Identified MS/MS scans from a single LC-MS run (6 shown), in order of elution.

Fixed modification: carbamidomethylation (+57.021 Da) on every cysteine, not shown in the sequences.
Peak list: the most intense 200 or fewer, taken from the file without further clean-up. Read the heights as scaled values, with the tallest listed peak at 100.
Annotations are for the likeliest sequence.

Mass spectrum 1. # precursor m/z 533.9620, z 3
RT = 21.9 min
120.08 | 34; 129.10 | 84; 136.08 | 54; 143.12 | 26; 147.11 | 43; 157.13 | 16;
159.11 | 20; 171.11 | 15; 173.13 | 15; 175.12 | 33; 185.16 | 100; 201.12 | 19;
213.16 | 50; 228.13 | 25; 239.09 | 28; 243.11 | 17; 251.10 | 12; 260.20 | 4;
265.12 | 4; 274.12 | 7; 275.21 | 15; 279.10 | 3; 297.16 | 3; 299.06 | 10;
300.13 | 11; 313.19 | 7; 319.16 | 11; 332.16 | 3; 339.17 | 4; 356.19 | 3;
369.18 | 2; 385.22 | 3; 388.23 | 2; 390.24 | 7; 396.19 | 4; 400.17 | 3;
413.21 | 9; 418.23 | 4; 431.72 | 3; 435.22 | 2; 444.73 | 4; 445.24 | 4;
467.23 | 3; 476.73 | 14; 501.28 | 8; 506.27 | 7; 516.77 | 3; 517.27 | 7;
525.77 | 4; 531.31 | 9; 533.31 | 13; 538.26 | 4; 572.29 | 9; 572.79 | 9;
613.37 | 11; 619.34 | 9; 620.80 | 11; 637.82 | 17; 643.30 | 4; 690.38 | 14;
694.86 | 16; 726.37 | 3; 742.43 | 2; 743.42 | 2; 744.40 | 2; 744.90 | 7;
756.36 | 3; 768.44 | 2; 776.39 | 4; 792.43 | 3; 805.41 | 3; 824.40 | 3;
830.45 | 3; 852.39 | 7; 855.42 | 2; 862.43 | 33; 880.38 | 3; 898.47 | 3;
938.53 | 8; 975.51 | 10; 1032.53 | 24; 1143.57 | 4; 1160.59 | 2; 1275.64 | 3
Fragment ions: 129.10 is y1-H2O, 147.11 is y1, 185.16 is a2, 213.16 is b2, 228.13 is GLG internal, 275.21 is y2, 300.13 is NQG internal, 356.19 is INQ internal, 390.24 is y3, 413.21 is INQG internal, 431.72 is y8^2, 516.77 is y10^2, 572.29 is y11-NH3^2, 572.79 is y11-NH3^2 iso1, 619.34 is y5, 637.82 is y12^2, 690.38 is y6, 805.41 is y7, 862.43 is y8, 975.51 is y9, 1032.53 is y10, 1143.57 is y11-NH3, 1160.59 is y11
Best hit: IVINQGLGDATQDKK (confident, 99%)

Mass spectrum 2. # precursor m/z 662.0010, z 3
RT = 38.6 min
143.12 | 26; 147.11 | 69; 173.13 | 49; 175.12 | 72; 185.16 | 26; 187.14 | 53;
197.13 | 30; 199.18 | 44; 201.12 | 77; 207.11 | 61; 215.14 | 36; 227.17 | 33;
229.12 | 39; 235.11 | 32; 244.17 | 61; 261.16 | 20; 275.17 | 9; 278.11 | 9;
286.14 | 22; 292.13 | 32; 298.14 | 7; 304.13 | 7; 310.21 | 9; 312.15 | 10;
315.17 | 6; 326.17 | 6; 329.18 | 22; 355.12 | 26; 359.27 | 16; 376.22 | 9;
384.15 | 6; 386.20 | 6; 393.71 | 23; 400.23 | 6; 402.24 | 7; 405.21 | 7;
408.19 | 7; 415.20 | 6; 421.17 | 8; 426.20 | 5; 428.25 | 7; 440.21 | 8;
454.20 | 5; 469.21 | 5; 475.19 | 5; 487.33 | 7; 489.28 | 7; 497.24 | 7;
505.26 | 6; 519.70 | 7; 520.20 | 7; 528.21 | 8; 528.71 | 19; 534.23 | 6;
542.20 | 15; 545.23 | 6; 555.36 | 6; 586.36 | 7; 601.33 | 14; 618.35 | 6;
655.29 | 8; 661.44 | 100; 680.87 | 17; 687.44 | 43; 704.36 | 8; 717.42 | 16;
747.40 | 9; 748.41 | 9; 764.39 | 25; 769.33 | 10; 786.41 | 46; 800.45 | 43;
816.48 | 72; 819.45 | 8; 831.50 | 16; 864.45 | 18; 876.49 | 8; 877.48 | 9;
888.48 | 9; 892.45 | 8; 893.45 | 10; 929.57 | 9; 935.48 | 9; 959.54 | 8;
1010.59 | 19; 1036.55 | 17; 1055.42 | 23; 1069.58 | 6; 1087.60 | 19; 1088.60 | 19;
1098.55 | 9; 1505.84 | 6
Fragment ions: 147.11 is y1, 244.17 is y4^2, 329.18 is SIQ internal, 359.27 is y3, 428.25 is SIQV internal, 487.33 is y4, 519.70 is b10-NH3^2, 520.20 is b10-NH3^2 iso1, 528.21 is b10^2, 542.20 is b5, 655.29 is b6, 687.44 is y6, 769.33 is b7, 786.41 is y14^2, 816.48 is y7, 929.57 is y8, 1055.42 is b10
Best hit: AGM[+15.9949]HELNGNDIESIQVLK (confident, 98%)

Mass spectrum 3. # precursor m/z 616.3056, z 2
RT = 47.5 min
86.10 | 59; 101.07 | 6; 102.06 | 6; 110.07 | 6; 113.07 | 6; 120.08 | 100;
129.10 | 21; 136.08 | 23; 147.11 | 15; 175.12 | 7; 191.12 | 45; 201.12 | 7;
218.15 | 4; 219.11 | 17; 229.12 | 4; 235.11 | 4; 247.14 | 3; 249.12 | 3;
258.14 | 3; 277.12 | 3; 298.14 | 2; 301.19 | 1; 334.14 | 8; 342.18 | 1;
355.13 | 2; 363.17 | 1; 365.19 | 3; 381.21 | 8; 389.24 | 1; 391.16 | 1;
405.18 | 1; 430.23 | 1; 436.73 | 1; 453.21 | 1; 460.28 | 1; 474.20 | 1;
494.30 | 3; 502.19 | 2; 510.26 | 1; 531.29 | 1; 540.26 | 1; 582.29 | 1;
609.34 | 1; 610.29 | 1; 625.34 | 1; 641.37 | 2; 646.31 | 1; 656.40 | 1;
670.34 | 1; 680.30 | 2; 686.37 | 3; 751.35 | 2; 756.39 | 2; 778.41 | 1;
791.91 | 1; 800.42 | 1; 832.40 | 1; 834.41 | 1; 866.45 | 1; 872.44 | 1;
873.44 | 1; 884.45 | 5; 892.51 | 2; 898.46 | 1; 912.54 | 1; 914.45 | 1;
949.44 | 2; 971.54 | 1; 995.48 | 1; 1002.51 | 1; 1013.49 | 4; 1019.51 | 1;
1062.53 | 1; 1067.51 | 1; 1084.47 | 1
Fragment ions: 86.10 is imm(L/I), 102.06 is imm(E), 120.08 is imm(F), 129.10 is y1-H2O, 136.08 is imm(Y), 147.11 is y1, 191.12 is a2, 201.12 is y2-NH3, 218.15 is y2, 219.11 is b2, 235.11 is YA internal, 249.12 is FE-CO internal, 277.12 is FE internal, 334.14 is FEG internal, 381.21 is y3, 391.16 is GADF internal, 405.18 is b4, 494.30 is y4, 641.37 is y5, 756.39 is y6, 884.45 is y8, 995.48 is y9-H2O, 1013.49 is y9
Best hit: AFEGADFIYAK (confident, 99%)

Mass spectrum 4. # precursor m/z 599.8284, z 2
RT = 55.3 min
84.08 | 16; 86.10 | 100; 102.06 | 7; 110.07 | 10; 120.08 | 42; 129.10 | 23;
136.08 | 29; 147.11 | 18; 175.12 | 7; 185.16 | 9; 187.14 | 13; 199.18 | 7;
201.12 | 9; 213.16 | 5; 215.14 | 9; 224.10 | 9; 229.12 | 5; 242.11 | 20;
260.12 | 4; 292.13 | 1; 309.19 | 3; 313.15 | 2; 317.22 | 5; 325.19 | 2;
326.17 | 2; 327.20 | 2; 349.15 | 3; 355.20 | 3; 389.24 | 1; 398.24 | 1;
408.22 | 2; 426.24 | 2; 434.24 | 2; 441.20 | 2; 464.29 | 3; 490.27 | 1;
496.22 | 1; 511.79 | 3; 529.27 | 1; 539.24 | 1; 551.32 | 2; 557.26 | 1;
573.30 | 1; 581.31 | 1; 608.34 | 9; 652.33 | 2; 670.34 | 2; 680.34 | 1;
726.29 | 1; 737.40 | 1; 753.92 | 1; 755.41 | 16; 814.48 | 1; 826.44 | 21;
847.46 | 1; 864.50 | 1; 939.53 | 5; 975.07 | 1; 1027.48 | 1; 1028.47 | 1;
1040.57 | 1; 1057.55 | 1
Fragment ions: 84.08 is imm(K-NH3), 86.10 is imm(L/I), 120.08 is imm(F), 129.10 is y1-H2O, 147.11 is y1, 187.14 is TL-CO internal, 215.14 is TL internal, 242.11 is b3-H2O, 260.12 is b3, 292.13 is FGS internal, 317.22 is y3, 349.15 is GSFG internal, 355.20 is b4-H2O, 426.24 is b5-H2O, 464.29 is y4, 511.79 is y10-H2O^2, 551.32 is y5, 573.30 is b6-H2O, 608.34 is y6, 737.40 is y7-H2O, 755.41 is y7, 826.44 is y8, 939.53 is y9, 1040.57 is y10
Best hit: GTTLAFGSFGIK (confident, 99%)

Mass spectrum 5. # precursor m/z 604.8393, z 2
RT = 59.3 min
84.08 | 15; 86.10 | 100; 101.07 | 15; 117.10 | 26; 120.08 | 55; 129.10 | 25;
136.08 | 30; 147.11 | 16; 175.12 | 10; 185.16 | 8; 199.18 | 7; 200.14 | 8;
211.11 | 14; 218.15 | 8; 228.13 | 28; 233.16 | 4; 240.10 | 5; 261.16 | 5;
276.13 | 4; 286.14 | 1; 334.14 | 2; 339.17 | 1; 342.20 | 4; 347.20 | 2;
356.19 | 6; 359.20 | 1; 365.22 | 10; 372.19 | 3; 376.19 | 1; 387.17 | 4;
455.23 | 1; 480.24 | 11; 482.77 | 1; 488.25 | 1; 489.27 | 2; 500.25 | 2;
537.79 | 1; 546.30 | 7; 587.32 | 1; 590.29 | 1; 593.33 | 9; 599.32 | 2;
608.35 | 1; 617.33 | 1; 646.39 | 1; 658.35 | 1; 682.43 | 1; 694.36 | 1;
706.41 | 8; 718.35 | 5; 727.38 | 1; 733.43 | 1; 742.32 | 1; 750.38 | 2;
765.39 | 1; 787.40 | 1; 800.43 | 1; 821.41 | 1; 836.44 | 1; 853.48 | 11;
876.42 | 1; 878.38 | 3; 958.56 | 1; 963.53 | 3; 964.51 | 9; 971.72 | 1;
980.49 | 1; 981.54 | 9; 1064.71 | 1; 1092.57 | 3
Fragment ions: 84.08 is imm(K-NH3), 86.10 is imm(L/I), 101.07 is imm(Q), 120.08 is imm(F), 129.10 is y1-H2O, 147.11 is y1, 200.14 is a2, 211.11 is b2-NH3, 218.15 is y2, 228.13 is b2, 233.16 is FL-CO internal, 261.16 is FL internal, 276.13 is QF internal, 334.14 is DFA internal, 339.17 is b3-NH3, 342.20 is LLD internal, 356.19 is b3, 365.22 is y3, 376.19 is LDF internal, 480.24 is y4, 489.27 is FLLD internal, 546.30 is y9-H2O^2, 593.33 is y5, 599.32 is b5-NH3, 706.41 is y6, 853.48 is y7, 963.53 is y8-H2O, 964.51 is y8-NH3, 981.54 is y8, 1092.57 is y9-NH3
Best hit: VQQFLLDFAK (confident, 99%)

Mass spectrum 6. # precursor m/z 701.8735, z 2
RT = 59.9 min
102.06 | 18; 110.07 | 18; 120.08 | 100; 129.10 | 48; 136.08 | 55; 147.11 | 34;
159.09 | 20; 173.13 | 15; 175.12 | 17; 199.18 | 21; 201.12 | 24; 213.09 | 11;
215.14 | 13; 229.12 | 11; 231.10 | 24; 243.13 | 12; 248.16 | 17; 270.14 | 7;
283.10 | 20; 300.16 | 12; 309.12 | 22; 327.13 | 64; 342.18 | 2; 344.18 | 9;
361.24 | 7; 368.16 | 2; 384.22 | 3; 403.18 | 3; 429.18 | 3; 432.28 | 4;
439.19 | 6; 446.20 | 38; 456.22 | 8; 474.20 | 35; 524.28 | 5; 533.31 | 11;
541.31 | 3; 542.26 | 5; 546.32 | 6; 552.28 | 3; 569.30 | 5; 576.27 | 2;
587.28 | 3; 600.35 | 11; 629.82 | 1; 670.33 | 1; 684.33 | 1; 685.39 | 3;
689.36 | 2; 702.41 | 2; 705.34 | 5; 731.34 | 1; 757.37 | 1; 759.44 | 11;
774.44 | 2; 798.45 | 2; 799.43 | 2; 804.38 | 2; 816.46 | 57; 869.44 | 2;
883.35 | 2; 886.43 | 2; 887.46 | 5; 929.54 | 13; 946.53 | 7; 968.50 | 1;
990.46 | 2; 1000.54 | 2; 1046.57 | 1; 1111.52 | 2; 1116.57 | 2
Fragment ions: 120.08 is imm(F), 129.10 is y1-H2O, 147.11 is y1, 213.09 is b2, 215.14 is IT internal, 248.16 is y2, 309.12 is b3-H2O, 327.13 is b3, 342.18 is GVNA internal, 361.24 is y3, 432.28 is y4, 446.20 is a4, 474.20 is b4, 546.32 is y5, 587.28 is b5, 685.39 is y7-NH3, 759.44 is y8, 798.45 is y9-H2O, 799.43 is y9-NH3, 816.46 is y9, 929.54 is y10
Best hit: [-17.0265]-QTNFIGGGVNAITK (confident, 99%)

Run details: Digestion of the proteins employed trypsin. For these measurements the instrument was Q Exactive HF.